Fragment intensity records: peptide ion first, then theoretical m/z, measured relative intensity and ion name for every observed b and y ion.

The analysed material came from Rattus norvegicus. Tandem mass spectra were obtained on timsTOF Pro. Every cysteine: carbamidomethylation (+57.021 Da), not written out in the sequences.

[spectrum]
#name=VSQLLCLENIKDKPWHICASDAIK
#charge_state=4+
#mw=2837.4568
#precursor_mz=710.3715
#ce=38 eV
      m/z Rel. Int.     label
 1346.683        10   b23(2+)
 1200.583        73       y10
 1149.572        46   y19(2+)
 1069.557        75   y18(2+)
 1014.504        63        y9
 1013.015        69   y17(2+)
  948.493        52   y16(2+)
  877.445        47        y8
  834.930       100   y14(2+)
  764.361        10        y7
  604.330        67        y6
  533.293        49        y5
  446.261        65        y4
  315.166        60        b3

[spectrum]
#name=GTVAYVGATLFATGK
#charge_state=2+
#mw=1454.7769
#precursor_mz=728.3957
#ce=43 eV
      m/z Rel. Int.     label
 1198.647        39       y12
 1127.609        57       y11
  964.546        31       y10
  933.504        27       b10
  865.478       100        y9
  808.456        24        y8
  737.419        30        y7
  719.372        15        b8
  636.372        16        y6
  523.287        36        y5
  492.245        62        b5
  376.219        53        y4
  329.182        41        b4
  305.182        39        y3
  258.145        84        b3
  204.134        57        y2

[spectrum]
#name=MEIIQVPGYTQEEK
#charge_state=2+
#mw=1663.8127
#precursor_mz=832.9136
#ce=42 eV
      m/z Rel. Int.     label
 1291.653        20       y11
 1260.629        42       b11
 1178.569        18       y10
 1050.510        44        y9
 1031.523        58        b9
  951.442       100        y8
  854.389        48        y7
  797.368        52        y6
  714.385        58        b6
  634.304        52        y5
  615.317        71        b5
  487.258        38        b4
  405.198        69        y3
  374.174         8        b3

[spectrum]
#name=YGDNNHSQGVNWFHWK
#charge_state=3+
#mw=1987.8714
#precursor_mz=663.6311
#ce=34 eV
      m/z Rel. Int.     label
 1288.622        33       y10
 1201.590        31        y9
 1186.487        60       b11
 1073.532        34        y8
 1072.444        45       b10
 1016.510        15        y7
  973.376        36        b9
  921.890        43   b15(2+)
  917.442        42        y6
  913.411        67   y15(2+)
  884.901        64   y14(2+)
  828.851        62   b14(2+)
  827.387        42   y13(2+)
  803.399        88        y5
  770.366        58   y12(2+)
  713.344        62   y11(2+)
  701.264        45        b6
  644.815        77   y10(2+)
  617.319       100        y4
  593.747        39   b11(2+)
  564.205        42        b5
  536.726        53   b10(2+)
  487.192        83    b9(2+)
  470.251        56        y3
  459.224        85    y6(2+)
  450.162        79        b4
  336.119        49        b3
  333.192        54        y2
  309.163        69    y4(2+)

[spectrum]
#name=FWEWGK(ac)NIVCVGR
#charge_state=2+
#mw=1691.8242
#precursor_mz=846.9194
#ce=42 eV
      m/z Rel. Int.     label
 1359.684         7       y11
 1230.641        33       y10
 1202.599         8        b9
 1103.531        20        b8
 1044.562        63        y9
  990.447        26        b7
  987.540        33        y8
  876.404        28        b6
  817.435        24        y7
  706.298        33        b5
  703.392        57        y6
  649.277        14        b4
  590.308       100        y5
  491.239        89        y4
  463.198        62        b3
  334.155        86        b2
  331.209        47        y3

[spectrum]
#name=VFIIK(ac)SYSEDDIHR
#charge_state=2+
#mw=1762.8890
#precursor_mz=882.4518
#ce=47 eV
      m/z Rel. Int.     label
 1404.675        19       y11
 1291.591        33       y10
 1121.486        53        y9
 1034.454        57        y8
  980.545        15        b8
  893.513        19        b7
  871.390        35        y7
  784.358        39        y6
  730.450        19        b6
  655.316        23        y5
  643.418        42        b5
  540.289        33        y4
  473.312        10        b4
  425.262         5        y3
  360.228       100        b3
  312.178        30        y2
  247.144        40        b2

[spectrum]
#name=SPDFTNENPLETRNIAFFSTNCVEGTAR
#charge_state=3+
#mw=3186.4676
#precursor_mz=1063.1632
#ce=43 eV
      m/z Rel. Int.     label
 1241.558        70       y11
 1142.063        67   y20(2+)
 1094.490        48       y10
 1036.995        62   y18(2+)
  973.966        86   b17(2+)
  905.364        45        b8
  548.235       100        b5
  447.187        44        b4
  300.119         9        b3

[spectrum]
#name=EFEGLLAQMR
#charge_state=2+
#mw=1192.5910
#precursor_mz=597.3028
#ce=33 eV
      m/z Rel. Int.     label
  917.487        61        y8
  788.445        57        y7
  731.423        80        y6
  689.350        89        b6
  618.339        86        y5
  576.266        61        b5
  505.255       100        y4
  434.218        93        y3
  406.161        61        b3
  277.118        80        b2

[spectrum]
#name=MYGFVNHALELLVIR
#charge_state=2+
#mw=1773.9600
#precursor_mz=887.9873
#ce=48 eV
      m/z Rel. Int.     label
 1177.705        69       y10
 1063.662        86        y9
  926.603        24        y8
  920.408       100        b8
  855.566        35        y7
  849.371        45        b7
  712.312        53        b6
  613.440        51        y5
  598.269        76        b5
  500.355        87        y4
  499.201        70        b4
  352.133        32        b3
  295.111        67        b2
  288.203        62        y2

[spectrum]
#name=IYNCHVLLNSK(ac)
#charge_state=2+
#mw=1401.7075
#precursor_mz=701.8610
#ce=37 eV
      m/z Rel. Int.     label
 1289.631        22       y10
 1214.599        18       b10
 1127.567        72        b9
 1126.567        59        y9
 1013.524        21        b8
 1012.524        37        y8
  900.440        84        b7
  852.494        31        y7
  787.356        43        b6
  715.435        35        y6
  688.287        67        b5
  616.366        55        y5
  503.282        36        y4
  391.198        36        b3
  390.198       100        y3
  277.155        48        b2
  276.155        95        y2

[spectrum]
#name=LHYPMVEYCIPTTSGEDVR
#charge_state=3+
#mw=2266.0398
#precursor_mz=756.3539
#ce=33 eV
      m/z Rel. Int.     label
 1306.596        25       b10
 1193.512        19        b9
 1074.543        21       y10
 1033.481        13        b8
  961.458        39        y9
  870.418        46        b7
  864.406       100        y8
  763.358        18        y7
  741.375        86        b6
  662.310        24        y6
  617.790        82   y11(2+)
  575.278        46        y5
  517.244        38    b8(2+)
  481.233        56    y9(2+)
  435.713        79    b7(2+)

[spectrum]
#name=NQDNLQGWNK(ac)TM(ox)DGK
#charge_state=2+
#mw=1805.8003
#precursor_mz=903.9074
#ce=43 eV
      m/z Rel. Int.     label
 1564.706        31       y13
 1341.618        27       b11
 1335.636        38       y11
 1240.571        23       b10
 1222.552        44       y10
 1094.494        40        y9
 1070.465        25        b9
 1037.472        28        y8
  956.422        42        b8
  851.393        64        y7
  770.343        37        b7
  737.350        45        y6
  713.321        42        b6
  585.263       100        b5
  567.244        40        y5
  472.179        46        b4
  466.197        46        y4
  358.136        42        b3
  319.161        74        y3

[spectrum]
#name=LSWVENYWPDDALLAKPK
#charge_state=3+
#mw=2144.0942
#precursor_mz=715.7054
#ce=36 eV
      m/z Rel. Int.     label
 1078.499        62        b8
 1067.609        31       y10
  972.996        90   y16(2+)
  970.557        37        y9
  765.901        37   y13(2+)
  740.503        58        y7
  669.466        68        y6
  627.348        97   y11(2+)
  534.308        93   y10(2+)
  387.203       100        b3

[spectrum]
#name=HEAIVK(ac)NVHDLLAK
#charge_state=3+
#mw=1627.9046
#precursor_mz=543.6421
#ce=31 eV
      m/z Rel. Int.     label
 1178.689         3       y10
 1079.621        14        y9
  933.515        25        b8
  909.515        15        y8
  834.447         3        b7
  795.472        19        y7
  746.430        24   y13(2+)
  741.907        25   b13(2+)
  720.404        19        b6
  706.388        26   b12(2+)
  696.404        27        y6
  681.909        43   y12(2+)
  649.846        50   b11(2+)
  646.390        28   y11(2+)
  593.304       100   b10(2+)
  589.848        17   y10(2+)
  559.345        14        y5
  550.298        25        b5
  540.314        26    y9(2+)
  467.261        24    b8(2+)
  451.230        12        b4
  444.318        27        y4
  348.706        19    y6(2+)
  338.146        20        b3
  267.109        25        b2
  218.150        35        y2